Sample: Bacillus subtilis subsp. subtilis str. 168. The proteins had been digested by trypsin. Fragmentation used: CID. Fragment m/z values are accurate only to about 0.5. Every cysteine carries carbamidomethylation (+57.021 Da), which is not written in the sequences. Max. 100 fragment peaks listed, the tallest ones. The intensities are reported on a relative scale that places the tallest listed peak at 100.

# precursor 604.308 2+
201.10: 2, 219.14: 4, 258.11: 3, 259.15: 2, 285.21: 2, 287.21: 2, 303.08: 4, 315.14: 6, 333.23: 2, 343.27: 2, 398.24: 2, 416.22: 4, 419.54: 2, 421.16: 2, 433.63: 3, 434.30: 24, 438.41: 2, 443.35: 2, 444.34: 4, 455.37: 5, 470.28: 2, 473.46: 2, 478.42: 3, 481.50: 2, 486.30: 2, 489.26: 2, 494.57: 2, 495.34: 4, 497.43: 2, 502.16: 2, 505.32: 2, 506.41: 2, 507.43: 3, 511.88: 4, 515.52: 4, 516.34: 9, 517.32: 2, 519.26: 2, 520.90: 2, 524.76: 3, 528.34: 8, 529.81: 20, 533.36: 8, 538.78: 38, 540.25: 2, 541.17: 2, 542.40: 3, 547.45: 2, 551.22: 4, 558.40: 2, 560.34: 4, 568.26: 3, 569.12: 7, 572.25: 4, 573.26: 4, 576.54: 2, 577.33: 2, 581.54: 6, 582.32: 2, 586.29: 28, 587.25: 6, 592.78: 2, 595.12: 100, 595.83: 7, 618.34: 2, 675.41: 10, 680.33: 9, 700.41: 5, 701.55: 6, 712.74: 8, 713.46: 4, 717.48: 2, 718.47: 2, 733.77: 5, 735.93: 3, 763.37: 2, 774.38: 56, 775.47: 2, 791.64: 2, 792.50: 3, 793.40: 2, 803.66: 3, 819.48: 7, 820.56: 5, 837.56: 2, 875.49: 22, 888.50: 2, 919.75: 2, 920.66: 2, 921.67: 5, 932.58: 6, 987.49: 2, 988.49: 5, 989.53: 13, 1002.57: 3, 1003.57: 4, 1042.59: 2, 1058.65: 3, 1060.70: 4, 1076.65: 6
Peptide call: RADGQFVTGGSI
Reliability: very strong
Chemical formula: C51H82N16O18
Share of listed intensity explained: 54%
Backbone bonds with an ion: 7 of 11
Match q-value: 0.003
Protein: Large ribosomal subunit protein bL27 (rpmA, P05657)
Taxon: Bacillus subtilis
Stretches of unproven order: R1-Q5
Peak identities: 219.14 (y2), 333.23 (y4), 434.30 (y5), 528.34 (b5), 529.81 (b11-H2O^2+), 533.36 (y6), 538.78 (b11^2+), 595.12 (precursor-H2O^2+), 675.41 (b6), 680.33 (y7), 774.38 (b7), 775.47 (b7 13C), 875.49 (b8), 932.58 (b9), 989.53 (b10), 1058.65 (b11-H2O), 1076.65 (b11)